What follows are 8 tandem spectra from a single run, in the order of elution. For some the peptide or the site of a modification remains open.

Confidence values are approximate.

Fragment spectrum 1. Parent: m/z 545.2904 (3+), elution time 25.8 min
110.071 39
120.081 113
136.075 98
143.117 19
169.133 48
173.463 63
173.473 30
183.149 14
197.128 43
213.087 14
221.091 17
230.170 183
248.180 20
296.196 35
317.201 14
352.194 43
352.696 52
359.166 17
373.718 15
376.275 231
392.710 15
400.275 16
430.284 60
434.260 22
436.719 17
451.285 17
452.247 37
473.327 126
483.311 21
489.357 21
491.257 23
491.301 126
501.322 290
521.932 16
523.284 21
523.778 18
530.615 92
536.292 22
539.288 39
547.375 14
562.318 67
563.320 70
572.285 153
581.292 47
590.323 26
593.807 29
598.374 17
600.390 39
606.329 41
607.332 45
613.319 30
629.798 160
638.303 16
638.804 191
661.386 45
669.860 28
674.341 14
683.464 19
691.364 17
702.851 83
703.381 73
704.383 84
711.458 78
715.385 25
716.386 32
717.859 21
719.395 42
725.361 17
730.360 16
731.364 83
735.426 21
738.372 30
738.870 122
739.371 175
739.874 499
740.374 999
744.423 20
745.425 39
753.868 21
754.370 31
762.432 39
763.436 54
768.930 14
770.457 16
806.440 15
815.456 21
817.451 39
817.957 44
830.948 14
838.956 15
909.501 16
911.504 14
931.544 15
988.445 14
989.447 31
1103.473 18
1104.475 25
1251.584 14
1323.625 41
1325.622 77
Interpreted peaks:
  376.275 y1 +K[TMT6plex]
  491.301 y2 +D
  725.361 y4 +PD[Cation:Na]
  436.719 y5++ +F
  674.341 y9++
  434.260 b2 +[TMT6plex]-GF
  562.318 b3 +Q
  661.386 b4 +V
  762.432 b5 +T
  909.501 b6 +F
  744.423 b5-H2O
  539.288 precursor-H2O+++
  120.081 F immonium
  230.170 whole tag
Call: [TMT6plex]-GFQVTFPDDK[TMT6plex] plus a sodium ion in place of a proton (+21.982 Da), site not determined [0.40]

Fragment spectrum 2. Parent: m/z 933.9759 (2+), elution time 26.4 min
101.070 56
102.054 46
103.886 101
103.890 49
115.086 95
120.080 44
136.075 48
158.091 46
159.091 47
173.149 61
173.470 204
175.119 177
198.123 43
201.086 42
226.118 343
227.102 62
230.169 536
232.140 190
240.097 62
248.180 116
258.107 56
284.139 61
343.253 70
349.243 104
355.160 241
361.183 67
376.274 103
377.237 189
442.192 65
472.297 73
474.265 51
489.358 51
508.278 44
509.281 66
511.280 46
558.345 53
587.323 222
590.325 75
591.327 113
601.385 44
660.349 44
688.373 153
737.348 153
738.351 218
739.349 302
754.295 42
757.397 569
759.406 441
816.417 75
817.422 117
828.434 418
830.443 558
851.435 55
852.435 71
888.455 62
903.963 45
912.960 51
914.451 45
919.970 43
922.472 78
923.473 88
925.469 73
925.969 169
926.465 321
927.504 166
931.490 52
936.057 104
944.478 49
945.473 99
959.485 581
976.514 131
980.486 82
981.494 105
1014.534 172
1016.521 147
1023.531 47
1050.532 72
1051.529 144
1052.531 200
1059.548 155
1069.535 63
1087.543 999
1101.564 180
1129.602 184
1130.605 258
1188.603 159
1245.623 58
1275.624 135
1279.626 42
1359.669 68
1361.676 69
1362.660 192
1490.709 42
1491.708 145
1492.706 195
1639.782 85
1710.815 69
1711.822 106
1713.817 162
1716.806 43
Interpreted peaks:
  175.119 y1 +R
  232.140 y2 +G
  590.325 y6
  816.417 y8 +PE
  944.478 y10 +GA
  377.237 b1 +[TMT6plex]-F
  508.278 b2 +M
  737.348 b4 +ND
  1275.624 b10
  158.091 y1-NH3
  926.465 y10-H2O
  349.243 a1
  102.054 E immonium
  120.080 F immonium
  230.169 whole tag
  509.281 b2 M+1
  591.327 y6 M+1
  738.351 b4 M+1
  739.349 b4 M+2
  817.422 y8 M+1
  945.473 y10 M+1
Call: [TMT6plex]-FMNDIAGAPELGSTGR selected as M+2 [0.90]
Share of listed intensity explained: 22%

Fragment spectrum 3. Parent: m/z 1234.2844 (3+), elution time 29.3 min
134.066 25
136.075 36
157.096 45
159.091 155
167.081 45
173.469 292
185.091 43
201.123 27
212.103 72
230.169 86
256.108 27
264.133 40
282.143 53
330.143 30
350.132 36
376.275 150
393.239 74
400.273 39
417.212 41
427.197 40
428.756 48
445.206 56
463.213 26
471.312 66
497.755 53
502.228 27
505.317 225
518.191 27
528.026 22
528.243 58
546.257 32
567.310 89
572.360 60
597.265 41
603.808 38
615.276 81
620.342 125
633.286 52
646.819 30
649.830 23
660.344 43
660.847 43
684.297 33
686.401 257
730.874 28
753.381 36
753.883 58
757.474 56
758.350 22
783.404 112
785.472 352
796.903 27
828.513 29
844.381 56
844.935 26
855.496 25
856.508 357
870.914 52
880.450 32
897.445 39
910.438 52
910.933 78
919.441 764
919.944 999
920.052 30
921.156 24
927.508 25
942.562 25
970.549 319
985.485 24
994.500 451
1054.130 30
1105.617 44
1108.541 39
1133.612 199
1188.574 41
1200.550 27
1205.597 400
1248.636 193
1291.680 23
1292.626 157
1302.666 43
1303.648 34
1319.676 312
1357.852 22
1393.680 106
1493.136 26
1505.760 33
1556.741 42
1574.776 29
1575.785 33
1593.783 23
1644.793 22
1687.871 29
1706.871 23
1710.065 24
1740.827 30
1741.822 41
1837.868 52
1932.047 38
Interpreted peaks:
  376.275 y1 +K[TMT6plex]
  505.317 y2 +E
  620.342 y3 +D
  783.404 y4 +Y
  897.445 y5 +N
  994.500 y6 +P
  497.755 y6++
  1108.541 y7 +N
  1205.597 y8 +P
  1292.626 y9 +S
  646.819 y9++
  1393.680 y10 +T
  1556.741 y11 +Y
  1740.827 y13 +PS
  870.914 y13++
  1837.868 y14 +P
  919.441 y14++
  400.273 b2 +[TMT6plex]-GL
  471.312 b3 +A
  572.360 b4 +T
  686.401 b5 +N
  785.472 b6 +V
  856.508 b7 +A
  970.549 b8 +N
  1133.612 b9 +Y
  1248.636 b10 +N[Deamidated]
  1319.676 b11 +A
  1505.760 b12 +W
  546.257 y7-NH3++
  1188.574 y8-NH3
  910.438 y14-H2O++
  910.933 y14-NH3++
  1574.776 b13-H2O
  1687.871 b14-H2O
  757.474 a6
  828.513 a7
  1105.617 a9
  1291.680 a11
  157.096 int. SP-CO
  167.081 int. SP-H2O
  185.091 int. SP
  201.123 int. SI
  212.103 int. PN
  264.133 int. SPP-H2O
  282.143 int. SPP
  350.132 int. YN[Deamidated]A
  445.206 int. PPSY
  633.286 int. PPSYTS
  136.075 Y immonium
  159.091 W immonium
  230.169 whole tag
  919.944 y14++ M+1
  1575.785 b13-H2O M+1
  1741.822 y13 M+1
Call: [TMT6plex]-GLATNVANYN[Deamidated]AWSIASPPSYTSPNPNYDEK[TMT6plex] [0.90]
Precursor mass error: +5.8 ppm; Share of listed intensity explained: 79%

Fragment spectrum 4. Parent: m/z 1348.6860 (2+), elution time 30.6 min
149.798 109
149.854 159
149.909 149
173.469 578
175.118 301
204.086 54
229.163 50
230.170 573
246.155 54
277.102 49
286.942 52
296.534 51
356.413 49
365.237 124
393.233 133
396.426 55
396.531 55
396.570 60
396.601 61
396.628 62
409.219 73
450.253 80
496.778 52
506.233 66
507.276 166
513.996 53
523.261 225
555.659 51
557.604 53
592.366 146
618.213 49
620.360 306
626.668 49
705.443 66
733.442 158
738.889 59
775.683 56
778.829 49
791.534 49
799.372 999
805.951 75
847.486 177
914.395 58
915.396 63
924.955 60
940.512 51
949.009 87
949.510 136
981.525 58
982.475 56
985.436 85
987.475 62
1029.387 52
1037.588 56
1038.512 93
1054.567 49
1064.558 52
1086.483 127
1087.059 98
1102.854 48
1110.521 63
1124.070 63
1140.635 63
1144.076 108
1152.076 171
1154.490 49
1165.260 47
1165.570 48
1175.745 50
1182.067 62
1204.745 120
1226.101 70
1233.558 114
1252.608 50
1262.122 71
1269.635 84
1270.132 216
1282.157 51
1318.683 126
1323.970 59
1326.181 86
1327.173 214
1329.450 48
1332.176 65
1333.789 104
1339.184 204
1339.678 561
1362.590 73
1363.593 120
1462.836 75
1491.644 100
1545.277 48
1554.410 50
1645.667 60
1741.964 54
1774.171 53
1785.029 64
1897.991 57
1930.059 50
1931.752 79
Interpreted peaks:
  175.118 y1 +R
  246.155 y2 +A
  409.219 y3 +Y
  523.261 y4 +N
  799.372 y6 +FE
  914.395 y7 +D
  985.436 y8 +A
  1086.483 y9 +T
  1233.558 y10 +F
  1362.590 y11 +E
  1491.644 y12 +E
  924.955 y13++ +K[TMT6plex]
  1038.512 y15++ +LN
  1152.076 y18++ +GGL
  393.233 b1 +[TMT6plex]-Y
  450.253 b2 +G
  507.276 b3 +G
  620.360 b4 +L
  733.442 b5 +L
  847.486 b6 +N
  1204.745 b7 +K[TMT6plex]
  1333.789 b8 +E
  1462.836 b9 +E
  949.009 b13++
  1087.059 b15++ +FE
  1144.076 b16++ +N
  506.233 y4-NH3
  1252.608 b18-NH3++
  365.237 a1
  592.366 a4
  705.443 a5
  1339.184 precursor-H2O++
  1339.678 precursor-NH3++
  230.170 whole tag
  915.396 y7 M+1
  949.510 b13++ M+1
  1363.593 y11 M+1
Call: [TMT6plex]-YGGLLNK[TMT6plex]EEFTADFENYAR selected as M+1 [0.99]
Share of listed intensity explained: 57%

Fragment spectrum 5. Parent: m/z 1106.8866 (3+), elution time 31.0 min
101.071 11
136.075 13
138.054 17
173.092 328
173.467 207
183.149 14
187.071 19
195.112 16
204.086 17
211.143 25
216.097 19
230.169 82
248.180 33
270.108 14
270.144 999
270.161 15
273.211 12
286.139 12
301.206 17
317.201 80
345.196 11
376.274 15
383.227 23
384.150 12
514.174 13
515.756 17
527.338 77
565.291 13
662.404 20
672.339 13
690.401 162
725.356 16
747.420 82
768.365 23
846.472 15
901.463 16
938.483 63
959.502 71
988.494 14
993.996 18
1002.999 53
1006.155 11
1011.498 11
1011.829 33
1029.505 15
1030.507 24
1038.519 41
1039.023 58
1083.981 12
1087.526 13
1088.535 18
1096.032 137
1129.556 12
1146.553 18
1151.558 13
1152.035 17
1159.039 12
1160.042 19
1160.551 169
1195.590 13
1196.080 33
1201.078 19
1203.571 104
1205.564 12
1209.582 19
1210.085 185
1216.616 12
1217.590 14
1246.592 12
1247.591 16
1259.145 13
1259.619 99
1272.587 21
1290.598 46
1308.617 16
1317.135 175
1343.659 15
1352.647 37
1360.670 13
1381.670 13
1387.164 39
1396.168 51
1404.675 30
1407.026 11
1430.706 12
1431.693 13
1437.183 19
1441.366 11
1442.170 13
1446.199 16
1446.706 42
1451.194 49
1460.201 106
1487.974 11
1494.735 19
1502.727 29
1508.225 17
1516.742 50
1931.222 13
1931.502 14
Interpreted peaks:
  173.092 y2 +PG
  286.139 y3 +P[Oxidation]
  317.201 b1 +[TMT6plex]-S
  527.338 b3 +PL
  690.401 b4 +Y
  747.420 b5 +G
  959.502 b7 +PD
  1088.535 b8 +E
  1203.571 b9 +D
  1290.598 b10 +S
  938.483 b13++ +PMK[TMT6plex]
  1002.999 b14++ +E
  1038.519 b15++ +A
  1096.032 b16++ +D
  1160.551 b17++ +E
  1210.085 b18++ +V
  1259.619 b19++ +V
  1317.135 b20++ +D
  1352.647 b21++ +A
  1396.168 b22++ +S
  1460.201 b23++ +Q
  1516.742 b24++ +L
  1272.587 b10-H2O
  993.996 b14-H2O++
  1029.505 b15-H2O++
  1087.526 b16-NH3++
  1151.558 b17-H2O++
  1152.035 b17-NH3++
  1201.078 b18-H2O++
  1308.617 b20-NH3++
  1343.659 b21-H2O++
  1387.164 b22-H2O++
  1451.194 b23-H2O++
  1508.225 b24-NH3++
  662.404 a4
  183.149 int. PL-CO
  187.071 int. AD
  211.143 int. PL
  216.097 int. SQ
  270.108 int. GPD
  901.463 int. PMK[TMT6plex]EAD
  101.071 Q immonium
  136.075 Y immonium
  230.169 whole tag
  1039.023 b15++ M+1
Call: [TMT6plex]-SPLYGPDEDSPMK[TMT6plex]EADEVVDASQLP[Oxidation]PG selected as M+1 [0.65]; [TMT6plex]-SPLYGPDEDSPMK[TMT6plex]EADEVVDASQLPP[Oxidation]G selected as M+1 [0.20]
Too few site-determining ions to place the modification firmly.

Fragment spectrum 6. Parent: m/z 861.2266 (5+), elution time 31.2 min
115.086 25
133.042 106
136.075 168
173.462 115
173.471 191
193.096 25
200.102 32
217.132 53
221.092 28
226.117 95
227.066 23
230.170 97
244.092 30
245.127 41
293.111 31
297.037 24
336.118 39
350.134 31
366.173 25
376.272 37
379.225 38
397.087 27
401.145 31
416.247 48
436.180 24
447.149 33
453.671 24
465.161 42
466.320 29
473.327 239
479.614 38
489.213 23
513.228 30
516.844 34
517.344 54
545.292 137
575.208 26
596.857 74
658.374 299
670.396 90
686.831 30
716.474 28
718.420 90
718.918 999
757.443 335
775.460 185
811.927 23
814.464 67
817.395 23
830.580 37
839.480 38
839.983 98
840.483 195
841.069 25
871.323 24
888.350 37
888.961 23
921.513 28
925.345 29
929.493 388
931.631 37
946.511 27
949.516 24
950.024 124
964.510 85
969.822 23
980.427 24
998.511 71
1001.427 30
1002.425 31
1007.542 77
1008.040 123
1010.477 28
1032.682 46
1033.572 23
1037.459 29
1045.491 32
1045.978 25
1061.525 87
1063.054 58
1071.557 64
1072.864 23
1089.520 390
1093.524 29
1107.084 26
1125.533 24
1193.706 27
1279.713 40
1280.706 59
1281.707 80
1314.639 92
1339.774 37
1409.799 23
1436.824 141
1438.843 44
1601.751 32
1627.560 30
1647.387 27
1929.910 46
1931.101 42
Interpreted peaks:
  376.272 y1 +K[TMT6plex]
  473.327 y2 +P
  830.580 y3 +K[TMT6plex]
  931.631 y4 +T
  466.320 y4++
  1032.682 y5 +T
  516.844 y5++
  596.857 y6++ +C[Carbamidomethyl]
  1339.774 y7 +F
  670.396 y7++
  1436.824 y8 +P
  718.918 y8++
  479.614 y8+++
  775.460 y9++ +L
  839.983 y10++ +E
  921.513 y11++ +Y
  950.024 y12++ +G
  1007.542 y13++ +N[Deamidated]
  1071.557 y14++ +Q
  1107.084 y15++ +A
  416.247 b1 +[TMT6plex]-W
  545.292 b2 +E
  658.374 b3 +L
  757.443 b4 +V
  814.464 b5 +G
  929.493 b6 +D
  1089.520 b7 +C[Carbamidomethyl]
  1314.639 b9 +PQ
  1601.751 b12 +GTE
  1063.054 y14-NH3++
  1061.525 a7
  193.096 int. GY-CO
  200.102 int. AQ
  217.132 int. PF-CO
  221.092 int. GY
  226.117 int. PQ
  244.092 int. QN[Deamidated]
  245.127 int. PF
  293.111 int. YE
  336.118 int. N[Deamidated]GY
  350.134 int. GYE
  465.161 int. N[Deamidated]GYE
  489.213 int. C[Carbamidomethyl]TNL
  513.228 int. PQGTE
  964.510 int. PFC[Carbamidomethyl]TTK[TMT6plex]
  133.042 C(cam) immonium
  136.075 Y immonium
  230.170 whole tag
  840.483 y10++ M+1
  1008.040 y13++ M+1
Call: [TMT6plex]-WELVGDC[Carbamidomethyl]PQGTEC[Carbamidomethyl]TNLAQN[Deamidated]GYELPFC[Carbamidomethyl]TTK[TMT6plex]PK[TMT6plex] [0.90]
Precursor mass error: -2.0 ppm; Share of listed intensity explained: 75%

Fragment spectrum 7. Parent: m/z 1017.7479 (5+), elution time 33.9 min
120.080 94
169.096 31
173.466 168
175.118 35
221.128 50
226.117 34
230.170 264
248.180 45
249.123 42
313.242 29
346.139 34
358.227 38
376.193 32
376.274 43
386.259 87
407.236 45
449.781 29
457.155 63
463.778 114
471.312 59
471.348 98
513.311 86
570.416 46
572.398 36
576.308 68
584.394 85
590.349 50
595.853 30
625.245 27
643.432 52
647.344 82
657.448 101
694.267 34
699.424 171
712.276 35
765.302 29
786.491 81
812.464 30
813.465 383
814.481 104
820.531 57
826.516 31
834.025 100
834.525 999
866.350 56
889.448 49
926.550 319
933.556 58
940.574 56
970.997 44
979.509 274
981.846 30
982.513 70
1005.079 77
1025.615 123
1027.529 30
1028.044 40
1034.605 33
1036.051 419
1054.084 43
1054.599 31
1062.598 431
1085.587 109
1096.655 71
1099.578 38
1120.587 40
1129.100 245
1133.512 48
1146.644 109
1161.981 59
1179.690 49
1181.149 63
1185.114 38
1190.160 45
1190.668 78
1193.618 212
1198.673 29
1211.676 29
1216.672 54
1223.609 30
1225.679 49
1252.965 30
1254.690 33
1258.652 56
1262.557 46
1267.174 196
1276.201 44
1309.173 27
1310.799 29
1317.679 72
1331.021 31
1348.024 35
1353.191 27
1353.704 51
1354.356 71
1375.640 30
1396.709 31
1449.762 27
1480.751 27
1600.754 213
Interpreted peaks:
  175.118 y1 +R
  376.193 y3 +SN
  576.308 y5 +SL
  647.344 y6 +A
  889.448 y8 +NQ
  1133.512 y10 +DE
  1262.557 y11 +E
  1375.640 y12 +I
  1600.754 y14 +PQ
  979.509 y15++ +K[TMT6plex]
  1036.051 y16++ +L
  1085.587 y17++ +V
  1129.100 y18++ +S
  1193.618 y19++ +E
  1317.679 y21++ +TF
  1353.191 y22++ +A
  1396.709 y23++ +S
  1480.751 y25++ +PA
  1258.652 y30+++
  1353.704 y33+++ +ATI
  358.227 b1 +[TMT6plex]-Q
  471.312 b2 +L
  584.394 b3 +L
  699.424 b4 +D
  813.465 b5 +N
  926.550 b6 +L
  1025.615 b7 +V
  1096.655 b8 +A
  834.525 b11++ +TIK[TMT6plex]
  1005.079 b14++ +PDE
  1062.598 b15++ +D
  1146.644 b17++ +PA
  1190.160 b18++ +S
  1225.679 b19++ +A
  1276.201 b20++ +T
  1161.981 b26+++
  970.997 y15-NH3++
  1027.529 y16-NH3++
  1120.587 y18-NH3++
  1185.114 y19-NH3++
  1309.173 y21-NH3++
  1179.690 b9-H2O
  1054.084 b15-NH3++
  1181.149 b18-H2O++
  1216.672 b19-H2O++
  169.096 int. PA
  221.128 int. TF-CO
  226.117 int. PQ
  249.123 int. TF
  457.155 int. PDED
  471.348 int. IK[TMT6plex]
  570.416 int. VLK[TMT6plex]
  572.398 int. TIK[TMT6plex]
  625.245 int. PDEDPA
  643.432 int. ATIK[TMT6plex]
  657.448 int. SVLK[TMT6plex]
  120.080 F immonium
  230.170 whole tag
  1190.668 b18++ M+1
Call: [TMT6plex]-QLLDNLVATIK[TMT6plex]PDEDPASATFESVLK[TMT6plex]PQIEDENQASLSNR selected as M+1 [0.99]
Share of listed intensity explained: 75%

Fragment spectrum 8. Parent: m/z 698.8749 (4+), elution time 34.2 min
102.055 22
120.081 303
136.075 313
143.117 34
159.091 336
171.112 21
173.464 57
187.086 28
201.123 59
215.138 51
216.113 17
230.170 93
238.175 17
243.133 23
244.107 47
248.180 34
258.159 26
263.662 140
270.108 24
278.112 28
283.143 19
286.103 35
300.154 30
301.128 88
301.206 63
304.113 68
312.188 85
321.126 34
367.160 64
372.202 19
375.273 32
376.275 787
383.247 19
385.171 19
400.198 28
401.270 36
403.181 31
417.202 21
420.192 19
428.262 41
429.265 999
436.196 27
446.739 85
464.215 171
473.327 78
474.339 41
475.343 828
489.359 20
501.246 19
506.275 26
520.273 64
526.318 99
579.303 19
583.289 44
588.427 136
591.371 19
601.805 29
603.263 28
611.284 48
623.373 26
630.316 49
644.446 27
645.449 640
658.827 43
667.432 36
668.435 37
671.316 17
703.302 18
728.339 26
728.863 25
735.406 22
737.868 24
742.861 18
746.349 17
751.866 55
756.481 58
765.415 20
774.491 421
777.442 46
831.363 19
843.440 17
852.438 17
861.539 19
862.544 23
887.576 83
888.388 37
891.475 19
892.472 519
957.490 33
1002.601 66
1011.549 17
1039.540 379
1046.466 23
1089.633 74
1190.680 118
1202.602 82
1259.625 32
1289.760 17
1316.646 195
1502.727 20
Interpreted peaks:
  376.275 y1 +K[TMT6plex]
  475.343 y2 +V
  238.175 y2++
  588.427 y3 +L
  645.449 y4 +G
  774.491 y5 +E
  887.576 y6 +I
  1002.601 y7 +D
  1089.633 y8 +S
  1190.680 y9 +T
  1289.760 y10 +V
  301.206 b1 +[TMT6plex]-A
  429.265 b2 +Q
  526.318 b3 +P
  623.373 b4 +P
  777.442 b6 +PG
  892.472 b7 +D
  1039.540 b8 +F
  1202.602 b9 +Y
  1259.625 b10 +G
  1316.646 b11 +G
  1502.727 b12 +W
  756.481 y5-H2O
  401.270 a2
  1011.549 a8
  143.117 int. GL-CO
  171.112 int. GL
  201.123 int. VT
  215.138 int. IE-CO
  216.113 int. GW-CO
  243.133 int. IE
  244.107 int. GW
  270.108 int. PGD
  278.112 int. YGG
  286.103 int. TSD-H2O
  300.154 int. IEG
  301.128 int. GGW
  304.113 int. TSD
  367.160 int. PPGD
  400.198 int. GGWV
  403.181 int. VTSD
  464.215 int. PPPGD
  611.284 int. PPPGDF
  102.055 E immonium
  120.081 F immonium
  136.075 Y immonium
  159.091 W immonium
  230.170 whole tag
Call: [TMT6plex]-AQPPPGDFYGGWVTSDIEGLVK[TMT6plex] selected as M+1 [0.99]
Share of listed intensity explained: 82%

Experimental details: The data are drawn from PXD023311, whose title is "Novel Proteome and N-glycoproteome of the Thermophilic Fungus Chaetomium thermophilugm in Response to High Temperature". Species sampled: Thermochaetoides thermophila. The protease here was trypsin. Instrument: Q Exactive Plus; fragmentation: HCD.